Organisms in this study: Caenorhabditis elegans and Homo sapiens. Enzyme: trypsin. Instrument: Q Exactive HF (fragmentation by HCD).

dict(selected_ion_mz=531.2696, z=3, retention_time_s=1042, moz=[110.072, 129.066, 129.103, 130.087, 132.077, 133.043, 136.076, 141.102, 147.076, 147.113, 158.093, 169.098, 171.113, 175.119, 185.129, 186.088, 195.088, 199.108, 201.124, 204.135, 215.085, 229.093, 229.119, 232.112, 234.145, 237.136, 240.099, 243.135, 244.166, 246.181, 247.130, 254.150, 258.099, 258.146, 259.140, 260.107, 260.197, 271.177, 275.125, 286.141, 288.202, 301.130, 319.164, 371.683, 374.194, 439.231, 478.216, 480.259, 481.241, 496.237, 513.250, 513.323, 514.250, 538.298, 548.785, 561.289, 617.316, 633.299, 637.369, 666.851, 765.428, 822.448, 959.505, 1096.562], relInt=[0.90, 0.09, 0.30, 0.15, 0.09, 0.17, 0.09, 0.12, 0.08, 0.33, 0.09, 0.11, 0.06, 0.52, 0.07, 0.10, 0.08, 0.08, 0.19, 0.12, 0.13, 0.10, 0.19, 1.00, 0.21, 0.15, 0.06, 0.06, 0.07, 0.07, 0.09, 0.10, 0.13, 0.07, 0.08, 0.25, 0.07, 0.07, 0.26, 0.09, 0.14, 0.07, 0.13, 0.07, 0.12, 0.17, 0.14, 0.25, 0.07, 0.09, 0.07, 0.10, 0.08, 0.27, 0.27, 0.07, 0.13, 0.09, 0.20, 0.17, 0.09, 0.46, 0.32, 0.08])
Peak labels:
175.119: y1
439.231: y3
538.298: y4
637.369: y5
765.428: y6
822.448: y7
959.505: y8
480.259: y8++
1096.562: y9
548.785: y9++
617.316: y10++
666.851: y11++
260.107: b2
496.237: b4
633.299: b5
478.216: b8++
158.093: y1-NH3
259.140: y2-NH3
133.043: a1
232.112: a2
186.088: internal-GQ
195.088: internal-HG
237.136: internal-VH
247.130: internal-HH-CO
275.125: internal-HH
374.194: internal-VHH
110.072: immonium H
136.076: immonium Y
Candidate sequences:
1. C(+57.02)VVHHHGQVVYTR - 99%
Modified residues: carbamidomethylation on C1
Elemental formula: C69H106N24O18S
Monoisotopic mass: 1590.7838 Da
Matched intensity: 62%
Bonds covered: 10 of 12
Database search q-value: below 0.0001
Protein: Small ribosomal subunit protein eS25 (rps-25, P52821)
Observed mass: 1590.787 Da